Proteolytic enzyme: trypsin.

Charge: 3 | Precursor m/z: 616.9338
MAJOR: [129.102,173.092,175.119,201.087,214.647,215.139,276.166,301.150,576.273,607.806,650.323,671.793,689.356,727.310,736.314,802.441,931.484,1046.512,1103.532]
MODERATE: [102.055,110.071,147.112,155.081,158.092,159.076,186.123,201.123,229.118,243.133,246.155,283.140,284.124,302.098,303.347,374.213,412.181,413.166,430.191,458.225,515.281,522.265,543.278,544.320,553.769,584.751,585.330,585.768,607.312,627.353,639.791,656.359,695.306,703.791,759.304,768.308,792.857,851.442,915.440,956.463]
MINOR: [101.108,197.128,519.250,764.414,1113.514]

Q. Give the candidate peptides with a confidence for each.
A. AEIEGDM[Oxidation]GDSHM[Oxidation]GLQAR 99%

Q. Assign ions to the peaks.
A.
y1 175.12
y2 246.16
y3 374.21
y5 544.32
y8 915.44
y8^2 458.23
y13^2 703.79
y14^2 768.31
b2 201.09
y1-NH3 158.09
y6-CH4SO 627.35
y7-CH4SO 764.41
y8-CH4SO 851.44
y13-CH4SO^2 671.79
y14-CH4SO^2 736.31
y14-H2O^2 759.30
a2 173.09
EGD internal 302.10
imm E 102.06
imm H 110.07
Another precursor seems to contribute: KGDEILGNETR/2 at m/z 616.32, with b2 186.12, y2 276.17, b3 301.15, b4 430.19, y4 519.25, b5 543.28, y5 576.27, b6 656.36, y6 689.36, y7 802.44, y8 931.48, b9 956.46, y9 1046.51, y10 1103.53